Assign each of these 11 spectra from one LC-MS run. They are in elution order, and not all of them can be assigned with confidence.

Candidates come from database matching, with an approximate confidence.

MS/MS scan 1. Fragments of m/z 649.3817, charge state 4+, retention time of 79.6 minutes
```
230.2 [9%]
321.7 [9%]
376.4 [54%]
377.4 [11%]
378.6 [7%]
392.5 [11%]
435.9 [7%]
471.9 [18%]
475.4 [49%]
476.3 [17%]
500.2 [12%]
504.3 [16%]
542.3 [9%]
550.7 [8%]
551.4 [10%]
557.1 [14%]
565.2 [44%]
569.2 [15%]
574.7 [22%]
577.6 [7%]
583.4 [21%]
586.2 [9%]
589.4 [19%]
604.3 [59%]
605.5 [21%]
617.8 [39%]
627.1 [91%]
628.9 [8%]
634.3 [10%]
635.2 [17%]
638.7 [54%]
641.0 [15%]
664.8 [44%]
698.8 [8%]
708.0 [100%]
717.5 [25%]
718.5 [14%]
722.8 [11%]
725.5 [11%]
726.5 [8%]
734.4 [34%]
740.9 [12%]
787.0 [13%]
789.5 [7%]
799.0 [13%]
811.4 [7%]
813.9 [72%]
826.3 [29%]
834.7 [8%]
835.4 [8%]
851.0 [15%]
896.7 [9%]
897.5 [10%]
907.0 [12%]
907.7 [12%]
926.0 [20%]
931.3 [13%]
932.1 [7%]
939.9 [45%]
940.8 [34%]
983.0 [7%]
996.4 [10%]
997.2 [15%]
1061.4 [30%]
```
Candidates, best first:
  [TMT6plex]-RGQVISEEQRPGTPLLQ[Deamidated]VK[TMT6plex] (confidence 98%)
Mods: a TMT 6/10/11-plex tag on the N-terminus, deamidation on Q17 and a TMT 6/10/11-plex tag on K19; Intensity explained: 43%; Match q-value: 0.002; Observed mass: 2593.498 Da; Residues whose order the peaks leave open: R1-I5, P11-T13, P14-L15
Fragment assignments: 376.4 [y1]; 475.4 [y2]; 604.3 [y3]; 717.5 [y4]; 734.4 [y11++]; 907.0 [y14++]; 392.5 [b5++]; 435.9 [b6++]; 565.2 [b8++]; 628.9 [b9++]; 471.9 [b10+++]; 834.7 [b13++]; 939.9 [b15++]; 627.1 [b15+++]; 996.4 [b16++]; 664.8 [b16+++]; 789.5 [y12-H2O++]; 377.4 [y1 13C]; 476.3 [y2 13C]; 605.5 [y3 13C]; 718.5 [y4 13C]

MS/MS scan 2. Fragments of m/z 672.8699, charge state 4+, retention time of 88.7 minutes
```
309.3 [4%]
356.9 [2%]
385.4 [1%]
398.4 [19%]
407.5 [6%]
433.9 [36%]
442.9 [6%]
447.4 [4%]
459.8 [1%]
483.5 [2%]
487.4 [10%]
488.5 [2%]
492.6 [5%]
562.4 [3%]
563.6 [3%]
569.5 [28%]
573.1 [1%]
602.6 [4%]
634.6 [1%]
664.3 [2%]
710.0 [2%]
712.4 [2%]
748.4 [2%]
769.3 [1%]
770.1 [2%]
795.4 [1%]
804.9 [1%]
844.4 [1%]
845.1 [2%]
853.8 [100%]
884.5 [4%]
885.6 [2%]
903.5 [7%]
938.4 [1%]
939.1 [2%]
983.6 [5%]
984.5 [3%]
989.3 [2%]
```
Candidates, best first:
  [TMT6plex]-SGLPQTAVPATVHC[Carbamidomethyl]DHLIDAK[TMT6plex] (confidence 99%)
Mods: a TMT 6/10/11-plex tag on the N-terminus, carbamidomethylation on C14 and a TMT 6/10/11-plex tag on K21; Intensity explained: 81%; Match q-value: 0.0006; Observed mass: 2687.450 Da; Peptide ends: one end was not made by the enzyme; Residues whose order the peaks leave open: S1-L3, P4-A7, P9-I18, A20-K21
Fragment assignments: 447.4 [y2]; 562.4 [y3]; 853.8 [y13++]; 569.5 [y13+++]; 602.6 [y14+++]; 487.4 [b3]; 884.5 [b7]; 442.9 [b7++]; 983.6 [b8]; 398.4 [b6-H2O++]; 433.9 [b7-H2O++]; 488.5 [b3 13C]; 885.6 [b7 13C]; 984.5 [b8 13C]

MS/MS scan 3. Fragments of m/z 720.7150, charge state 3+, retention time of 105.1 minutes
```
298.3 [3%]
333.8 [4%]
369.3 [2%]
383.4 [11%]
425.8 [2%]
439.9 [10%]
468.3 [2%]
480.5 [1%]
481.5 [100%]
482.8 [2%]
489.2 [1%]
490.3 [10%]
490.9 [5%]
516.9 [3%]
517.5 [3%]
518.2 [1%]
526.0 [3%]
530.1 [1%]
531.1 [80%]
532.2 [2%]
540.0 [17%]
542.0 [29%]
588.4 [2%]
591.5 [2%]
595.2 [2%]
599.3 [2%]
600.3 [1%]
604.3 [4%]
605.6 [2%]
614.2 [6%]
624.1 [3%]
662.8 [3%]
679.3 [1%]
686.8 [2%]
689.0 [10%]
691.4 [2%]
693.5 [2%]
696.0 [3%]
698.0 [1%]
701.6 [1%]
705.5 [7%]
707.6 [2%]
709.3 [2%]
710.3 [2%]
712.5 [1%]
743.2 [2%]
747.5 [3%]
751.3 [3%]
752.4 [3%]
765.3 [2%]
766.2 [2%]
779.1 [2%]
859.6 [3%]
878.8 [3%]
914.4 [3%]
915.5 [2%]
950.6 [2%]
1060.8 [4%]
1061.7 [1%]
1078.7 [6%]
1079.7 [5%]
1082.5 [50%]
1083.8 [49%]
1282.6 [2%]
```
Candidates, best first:
  [TMT6plex]-VEHAVITVPAYFN[Deamidated]DAQR (confidence 90%)
  [TMT6plex]-VEHAVITVPAYFNDAQ[Deamidated]R (confidence 5%)
The site of the modification is ambiguous.
Mods: a TMT 6/10/11-plex tag on the N-terminus and deamidation on N13; Intensity explained: 71%; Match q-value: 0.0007; Protein's organism: Paratrimastix pyriformis; Observed mass: 2159.123 Da; Residues whose order the peaks leave open: V1-H3, P9-A10, N13-R17
Fragment assignments for the leading candidate: 604.3 [y5]; 751.3 [y6]; 914.4 [y7]; 1082.5 [y9]; 542.0 [y9++]; 1282.6 [y11]; 298.3 [b3++]; 333.8 [b4++]; 383.4 [b5++]; 439.9 [b6++]; 490.3 [b7++]; 1078.7 [b8]; 540.0 [b8++]; 624.1 [b10++]; 705.5 [b11++]; 779.1 [b12++]; 747.5 [b5-H2O]; 481.5 [b7-H2O++]; 531.1 [b8-H2O++]; 915.5 [y7 13C]; 1079.7 [b8 13C]

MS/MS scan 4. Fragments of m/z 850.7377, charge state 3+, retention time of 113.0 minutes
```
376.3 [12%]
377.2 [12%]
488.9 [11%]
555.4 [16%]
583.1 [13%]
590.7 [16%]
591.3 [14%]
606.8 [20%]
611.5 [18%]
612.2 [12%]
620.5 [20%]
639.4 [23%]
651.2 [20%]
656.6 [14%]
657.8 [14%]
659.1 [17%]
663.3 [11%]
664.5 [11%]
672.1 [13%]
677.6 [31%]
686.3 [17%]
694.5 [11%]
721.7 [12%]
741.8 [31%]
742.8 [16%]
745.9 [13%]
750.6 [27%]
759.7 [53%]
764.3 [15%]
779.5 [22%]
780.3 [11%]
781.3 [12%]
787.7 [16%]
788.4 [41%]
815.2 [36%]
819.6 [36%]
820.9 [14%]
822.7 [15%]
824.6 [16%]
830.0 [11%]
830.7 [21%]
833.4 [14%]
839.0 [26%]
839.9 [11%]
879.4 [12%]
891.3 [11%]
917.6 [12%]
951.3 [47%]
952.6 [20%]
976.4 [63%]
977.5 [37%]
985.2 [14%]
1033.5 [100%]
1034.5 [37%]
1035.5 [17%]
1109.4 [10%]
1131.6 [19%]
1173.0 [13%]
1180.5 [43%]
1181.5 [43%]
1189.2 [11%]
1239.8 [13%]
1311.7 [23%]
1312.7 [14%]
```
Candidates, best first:
  FGGDDK[TMT6plex]YNIMFGPDIC[Carbamidomethyl]GTGTR (confidence 90%)
Mods: a TMT 6/10/11-plex tag on K6 and carbamidomethylation on C16; Intensity explained: 37%; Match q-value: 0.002; Protein's organism: Paratrimastix pyriformis; Observed mass: 2549.191 Da; Residues whose order the peaks leave open: F1-D4, D5-I9, C16-R21
Fragment assignments: 651.2 [y6]; 764.3 [y7]; 879.4 [y8]; 976.4 [y9]; 488.9 [y9++]; 1033.5 [y10]; 1180.5 [y11]; 590.7 [y11++]; 1311.7 [y12]; 656.6 [y12++]; 377.2 [b4]; 1239.8 [b9]; 620.5 [b9++]; 759.7 [b11++]; 1109.4 [b18++ or b8-NH3]; 977.5 [y9 13C]; 1034.5 [y10 13C]; 1312.7 [y12 13C]

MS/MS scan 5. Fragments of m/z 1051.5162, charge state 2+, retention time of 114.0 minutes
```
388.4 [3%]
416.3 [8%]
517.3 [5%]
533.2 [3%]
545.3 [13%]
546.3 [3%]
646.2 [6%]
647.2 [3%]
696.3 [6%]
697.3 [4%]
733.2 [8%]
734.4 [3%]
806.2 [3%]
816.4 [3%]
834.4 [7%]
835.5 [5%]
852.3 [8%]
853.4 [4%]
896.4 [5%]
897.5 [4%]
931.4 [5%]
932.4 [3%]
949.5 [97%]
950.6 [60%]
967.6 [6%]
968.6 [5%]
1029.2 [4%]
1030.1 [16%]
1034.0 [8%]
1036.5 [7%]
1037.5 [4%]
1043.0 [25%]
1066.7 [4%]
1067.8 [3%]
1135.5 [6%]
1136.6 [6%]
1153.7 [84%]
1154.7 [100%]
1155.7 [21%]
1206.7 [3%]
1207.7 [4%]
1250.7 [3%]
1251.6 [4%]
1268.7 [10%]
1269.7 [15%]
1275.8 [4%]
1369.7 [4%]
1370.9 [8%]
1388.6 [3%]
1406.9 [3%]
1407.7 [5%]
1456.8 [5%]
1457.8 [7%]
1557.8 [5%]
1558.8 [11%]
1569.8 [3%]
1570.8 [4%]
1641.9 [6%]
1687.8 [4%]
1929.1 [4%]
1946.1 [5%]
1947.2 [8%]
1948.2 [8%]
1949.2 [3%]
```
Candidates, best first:
  [TMT6plex]-GEETSTN[Deamidated]SVASIYAWTR (confidence 99%)
Mods: a TMT 6/10/11-plex tag on the N-terminus and deamidation on N7; Intensity explained: 56%; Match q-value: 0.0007; Protein's organism: Paratrimastix pyriformis; Observed mass: 2101.018 Da; Residues whose order the peaks leave open: G1-E2, S11-I12, A14-R17
Fragment assignments: 533.2 [y4]; 696.3 [y5]; 896.4 [y7]; 967.6 [y8]; 1066.7 [y9]; 1153.7 [y10]; 1268.7 [y11]; 1369.7 [y12]; 1456.8 [y13]; 1557.8 [y14]; 416.3 [b2]; 545.3 [b3]; 646.2 [b4]; 733.2 [b5]; 834.4 [b6]; 949.5 [b7]; 1036.5 [b8]; 1206.7 [b10]; 1569.8 [b13]; 1250.7 [y11-H2O]; 1251.6 [y11-NH3]; 816.4 [b6-H2O]; 931.4 [b7-H2O]; 1275.8 [b11-H2O]; 1388.6 [b12-H2O]; 388.4 [a2]; 517.3 [a3]; 546.3 [b3 13C]; 647.2 [b4 13C]; 734.4 [b5 13C]; 950.6 [b7 13C]; 1037.5 [b8 13C]; 1570.8 [b13 13C]

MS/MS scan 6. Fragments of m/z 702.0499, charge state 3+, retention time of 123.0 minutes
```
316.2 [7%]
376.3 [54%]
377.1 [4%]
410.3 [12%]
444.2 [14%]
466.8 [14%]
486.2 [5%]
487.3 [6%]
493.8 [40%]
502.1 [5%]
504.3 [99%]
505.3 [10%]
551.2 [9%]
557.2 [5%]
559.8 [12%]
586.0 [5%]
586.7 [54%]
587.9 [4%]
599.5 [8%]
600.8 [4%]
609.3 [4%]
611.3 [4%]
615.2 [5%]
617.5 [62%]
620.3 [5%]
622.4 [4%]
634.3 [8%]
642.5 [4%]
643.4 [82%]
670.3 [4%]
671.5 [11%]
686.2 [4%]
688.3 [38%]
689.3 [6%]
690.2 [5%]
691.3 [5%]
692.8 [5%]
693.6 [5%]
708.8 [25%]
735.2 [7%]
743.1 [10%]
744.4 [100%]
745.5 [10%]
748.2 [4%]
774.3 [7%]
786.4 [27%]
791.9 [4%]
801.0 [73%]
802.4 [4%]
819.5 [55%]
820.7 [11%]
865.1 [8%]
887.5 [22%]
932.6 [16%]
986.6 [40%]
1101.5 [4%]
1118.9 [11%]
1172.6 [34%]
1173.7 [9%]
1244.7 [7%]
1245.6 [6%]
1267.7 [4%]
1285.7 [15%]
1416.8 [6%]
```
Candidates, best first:
  [TMT6plex]-ENEGDLVN[Deamidated]AIMALQK[TMT6plex] (confidence 99%)
Mods: a TMT 6/10/11-plex tag on the N-terminus, deamidation on N8 and a TMT 6/10/11-plex tag on K15; Intensity explained: 84%; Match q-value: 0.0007; Protein's organism: Paratrimastix pyriformis; Observed mass: 2103.128 Da; Residues whose order the peaks leave open: E1-D5
Fragment assignments: 376.3 [y1]; 504.3 [y2]; 617.5 [y3]; 688.3 [y4]; 819.5 [y5]; 410.3 [y5++]; 932.6 [y6]; 466.8 [y6++]; 559.8 [y8++]; 774.3 [b5]; 887.5 [b6]; 444.2 [b6++]; 986.6 [b7]; 493.8 [b7++]; 1101.5 [b8]; 551.2 [b8++]; 1172.6 [b9]; 586.7 [b9++]; 1285.7 [b10]; 643.4 [b10++]; 1416.8 [b11]; 708.8 [b11++]; 744.4 [b12++]; 801.0 [b13++]; 599.5 [y3-H2O]; 671.5 [y4-NH3]; 743.1 [y12-H2O++]; 1267.7 [b10-H2O]; 634.3 [b10-H2O++]; 791.9 [b13-H2O++]; 505.3 [y2 13C]; 689.3 [y4 13C]; 820.7 [y5 13C]; 1173.7 [b9 13C]

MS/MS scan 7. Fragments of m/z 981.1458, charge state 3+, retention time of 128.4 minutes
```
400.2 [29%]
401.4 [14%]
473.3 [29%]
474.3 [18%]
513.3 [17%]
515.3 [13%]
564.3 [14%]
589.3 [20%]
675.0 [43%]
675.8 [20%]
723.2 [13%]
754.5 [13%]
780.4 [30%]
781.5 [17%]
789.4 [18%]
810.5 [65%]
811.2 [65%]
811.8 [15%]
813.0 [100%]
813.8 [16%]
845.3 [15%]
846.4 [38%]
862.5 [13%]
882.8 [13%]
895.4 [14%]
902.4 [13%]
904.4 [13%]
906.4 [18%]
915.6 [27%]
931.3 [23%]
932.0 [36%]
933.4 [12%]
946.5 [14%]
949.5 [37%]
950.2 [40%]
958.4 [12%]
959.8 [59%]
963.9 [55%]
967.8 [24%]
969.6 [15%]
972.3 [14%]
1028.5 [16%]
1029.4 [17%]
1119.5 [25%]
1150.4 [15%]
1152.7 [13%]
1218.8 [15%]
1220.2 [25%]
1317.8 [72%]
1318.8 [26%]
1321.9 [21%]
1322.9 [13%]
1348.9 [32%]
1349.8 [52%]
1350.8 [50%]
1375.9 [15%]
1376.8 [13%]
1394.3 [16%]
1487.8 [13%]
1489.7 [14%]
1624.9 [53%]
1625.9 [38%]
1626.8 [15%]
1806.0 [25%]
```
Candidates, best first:
  [TMT6plex]-MIDEAGIC[Carbamidomethyl]VVPGSGFGQVDGTFHYR (confidence 90%)
Mods: a TMT 6/10/11-plex tag on the N-terminus and carbamidomethylation on C8; Intensity explained: 29%; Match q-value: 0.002; Protein's organism: Paratrimastix pyriformis; Observed mass: 2940.416 Da; Peptide ends: one end was not made by the enzyme; Residues whose order the peaks leave open: M1-D3, E4-A5, I7-C8, P11-V18, T21-R25
Fragment assignments: 723.2 [y5]; 780.4 [y6]; 895.4 [y7]; 1624.9 [y15]; 813.0 [y15++]; 862.5 [y16++]; 589.3 [b3]; 789.4 [b5]; 846.4 [b6]; 1119.5 [b8]; 1218.8 [b9]; 1317.8 [b10]; 781.5 [y6 13C]; 1318.8 [b10 13C]; 1625.9 [y15 13C]

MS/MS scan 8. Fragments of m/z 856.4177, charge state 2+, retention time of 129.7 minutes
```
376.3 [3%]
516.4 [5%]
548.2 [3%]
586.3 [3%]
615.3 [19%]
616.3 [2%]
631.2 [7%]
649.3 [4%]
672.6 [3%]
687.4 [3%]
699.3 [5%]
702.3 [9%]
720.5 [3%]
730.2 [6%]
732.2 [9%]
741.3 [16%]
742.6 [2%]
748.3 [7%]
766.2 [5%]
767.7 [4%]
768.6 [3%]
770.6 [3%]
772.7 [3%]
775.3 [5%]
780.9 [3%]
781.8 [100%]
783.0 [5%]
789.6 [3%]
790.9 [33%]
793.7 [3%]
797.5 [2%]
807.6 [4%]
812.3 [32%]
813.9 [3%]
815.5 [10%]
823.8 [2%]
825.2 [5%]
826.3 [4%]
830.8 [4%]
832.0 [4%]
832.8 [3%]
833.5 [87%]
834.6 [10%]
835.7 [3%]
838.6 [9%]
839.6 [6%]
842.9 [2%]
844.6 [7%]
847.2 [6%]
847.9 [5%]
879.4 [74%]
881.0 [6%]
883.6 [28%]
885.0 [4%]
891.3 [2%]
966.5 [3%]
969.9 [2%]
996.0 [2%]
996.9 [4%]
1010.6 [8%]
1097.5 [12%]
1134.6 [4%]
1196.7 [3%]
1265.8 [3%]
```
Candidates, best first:
  [TMT6plex]-SGAAVSMPGM[Oxidation]MDTVL (confidence 75%)
  [TMT6plex]-SGAAVSMPGMM[Oxidation]DTVL (confidence 10%)
The site of the modification is ambiguous.
Observed mass: 1710.821 Da
Fragment assignments for the leading candidate: 879.4 [y8]; 1010.6 [y9]; 1097.5 [y10]; 516.4 [b4]; 615.3 [b5]; 702.3 [b6]; 833.5 [b7]; 1134.6 [b10]; 815.5 [b7-H2O]; 616.3 [b5 13C]; 834.6 [b7 13C]

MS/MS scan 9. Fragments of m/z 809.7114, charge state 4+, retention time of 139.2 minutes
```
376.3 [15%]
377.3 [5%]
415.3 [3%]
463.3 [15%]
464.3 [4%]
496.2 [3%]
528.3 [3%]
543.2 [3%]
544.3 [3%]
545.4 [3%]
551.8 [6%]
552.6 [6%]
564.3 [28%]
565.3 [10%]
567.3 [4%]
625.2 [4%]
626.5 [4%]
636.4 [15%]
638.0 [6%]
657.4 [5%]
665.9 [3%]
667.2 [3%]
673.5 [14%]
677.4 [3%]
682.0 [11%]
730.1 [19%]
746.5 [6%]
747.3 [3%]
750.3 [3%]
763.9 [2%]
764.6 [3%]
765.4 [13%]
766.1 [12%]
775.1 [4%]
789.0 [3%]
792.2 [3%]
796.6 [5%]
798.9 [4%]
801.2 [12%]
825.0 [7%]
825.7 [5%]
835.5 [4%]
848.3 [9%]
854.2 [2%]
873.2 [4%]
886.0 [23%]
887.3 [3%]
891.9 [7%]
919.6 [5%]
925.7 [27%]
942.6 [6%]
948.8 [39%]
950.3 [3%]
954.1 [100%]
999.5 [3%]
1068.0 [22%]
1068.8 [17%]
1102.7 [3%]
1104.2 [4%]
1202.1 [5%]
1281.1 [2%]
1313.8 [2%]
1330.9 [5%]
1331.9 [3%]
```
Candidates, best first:
  [TMT6plex]-ISTGGGASLEFLEGK[TMT6plex]PMPGIASLTSK[TMT6plex] (confidence 90%)
Mods: a TMT 6/10/11-plex tag on the N-terminus, a TMT 6/10/11-plex tag on K15 and a TMT 6/10/11-plex tag on K26; Intensity explained: 31%; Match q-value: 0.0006; Protein's organism: Paratrimastix pyriformis; Observed mass: 3234.816 Da; Peptide ends: one end was not made by the enzyme; Residues whose order the peaks leave open: I1-L12, G14-K15, P16-G19
Fragment assignments: 376.3 [y1]; 463.3 [y2]; 564.3 [y3]; 677.4 [y4]; 764.6 [y5]; 835.5 [y6]; 948.8 [y7]; 1330.9 [y11]; 873.2 [y13++]; 682.0 [b12++]; 766.1 [b14-H2O++]; 1068.0 [y16++ or b17++]; 377.3 [y1 13C]; 464.3 [y2 13C]; 565.3 [y3 13C]; 1331.9 [y11 13C]

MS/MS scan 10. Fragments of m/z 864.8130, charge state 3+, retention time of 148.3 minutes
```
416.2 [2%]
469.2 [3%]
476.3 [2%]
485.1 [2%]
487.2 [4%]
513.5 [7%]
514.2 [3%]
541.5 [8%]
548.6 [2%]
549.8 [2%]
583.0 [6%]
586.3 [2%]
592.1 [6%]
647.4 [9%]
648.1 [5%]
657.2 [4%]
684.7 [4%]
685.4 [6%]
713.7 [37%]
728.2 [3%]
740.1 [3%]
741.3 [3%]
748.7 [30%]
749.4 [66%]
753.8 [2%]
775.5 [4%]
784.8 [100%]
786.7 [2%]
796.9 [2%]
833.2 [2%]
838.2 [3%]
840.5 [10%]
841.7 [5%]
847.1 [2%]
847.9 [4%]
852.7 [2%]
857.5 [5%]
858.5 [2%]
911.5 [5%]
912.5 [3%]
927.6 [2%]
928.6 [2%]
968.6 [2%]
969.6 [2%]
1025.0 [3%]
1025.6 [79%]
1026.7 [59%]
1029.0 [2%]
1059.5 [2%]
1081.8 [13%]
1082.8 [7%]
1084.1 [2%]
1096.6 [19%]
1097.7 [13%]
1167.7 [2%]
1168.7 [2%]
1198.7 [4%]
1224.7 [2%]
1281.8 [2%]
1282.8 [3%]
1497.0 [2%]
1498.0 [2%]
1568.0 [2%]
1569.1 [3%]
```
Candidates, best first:
  [TMT6plex]-VALDIVAGLTQ[Deamidated]GGAAPAPAAAAATER (confidence 90%)
Mods: a TMT 6/10/11-plex tag on the N-terminus and deamidation on Q11; Intensity explained: 74%; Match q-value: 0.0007; Protein's organism: Paratrimastix pyriformis; Observed mass: 2591.417 Da; Residues whose order the peaks leave open: V1-G8, T10-Q11, P16-A17, P18-A22, A23-R26
Fragment assignments: 476.3 [y4]; 857.5 [y9]; 1025.6 [y11]; 1096.6 [y12]; 1167.7 [y13]; 1224.7 [y14]; 1281.8 [y15]; 968.6 [b8]; 1081.8 [b9]; 713.7 [b13++]; 1497.0 [b14]; 749.4 [b14++]; 1568.0 [b15]; 784.8 [b15++]; 647.4 [b11-H2O++]; 740.1 [b14-H2O++]; 775.5 [b15-H2O++]; 840.5 [y9-NH3 or b6]; 858.5 [y9 13C]; 969.6 [b8 13C]; 1026.7 [y11 13C]; 1082.8 [b9 13C]; 1097.7 [y12 13C]; 1498.0 [b14 13C]

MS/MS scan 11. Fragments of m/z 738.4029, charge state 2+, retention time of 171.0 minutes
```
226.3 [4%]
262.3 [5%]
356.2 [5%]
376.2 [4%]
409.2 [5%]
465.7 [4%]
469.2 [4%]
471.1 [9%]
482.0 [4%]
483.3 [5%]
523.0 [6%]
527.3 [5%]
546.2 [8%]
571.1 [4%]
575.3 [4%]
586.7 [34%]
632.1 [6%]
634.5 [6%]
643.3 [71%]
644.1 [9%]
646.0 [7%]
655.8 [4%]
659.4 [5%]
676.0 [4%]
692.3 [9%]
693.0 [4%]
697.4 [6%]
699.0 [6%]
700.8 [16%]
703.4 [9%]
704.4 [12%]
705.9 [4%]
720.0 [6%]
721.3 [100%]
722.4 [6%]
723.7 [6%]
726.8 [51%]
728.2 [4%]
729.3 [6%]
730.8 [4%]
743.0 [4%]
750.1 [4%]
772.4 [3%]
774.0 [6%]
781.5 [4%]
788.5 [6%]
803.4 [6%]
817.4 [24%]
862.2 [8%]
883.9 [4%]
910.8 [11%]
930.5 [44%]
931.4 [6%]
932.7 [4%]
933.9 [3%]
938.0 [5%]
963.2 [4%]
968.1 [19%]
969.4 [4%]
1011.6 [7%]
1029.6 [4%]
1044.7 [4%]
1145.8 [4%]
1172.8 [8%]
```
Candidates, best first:
  [TMT6plex]-TMLELLNQLDG (confidence 90%)
Mods: a TMT 6/10/11-plex tag on the N-terminus; Intensity explained: 17%; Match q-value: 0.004; Observed mass: 1474.791 Da; Peptide ends: one end was not made by the enzyme; Residues whose order the peaks leave open: T1-L3, Q8-G11
Fragment assignments: 546.2 [y5]; 659.4 [y6]; 772.4 [y7]; 575.3 [b3]; 704.4 [b4]; 817.4 [b5]; 930.5 [b6]; 1044.7 [b7]; 931.4 [b6 13C]

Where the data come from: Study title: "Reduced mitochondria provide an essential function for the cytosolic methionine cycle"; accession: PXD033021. Sample organism: Paratrimastix pyriformis. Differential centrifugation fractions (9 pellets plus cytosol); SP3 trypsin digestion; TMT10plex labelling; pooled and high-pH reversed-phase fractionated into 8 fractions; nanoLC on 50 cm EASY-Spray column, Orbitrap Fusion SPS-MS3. Experimental condition: material: cells; tmt channels: differential centrifugation subcellular fractions (LOPIT). The proteins were cleaved with trypsin. The instrument in this experiment was Orbitrap Fusion; ions were fragmented by CID. Low-resolution MS/MS; allow 0.5 m/z on fragment masses.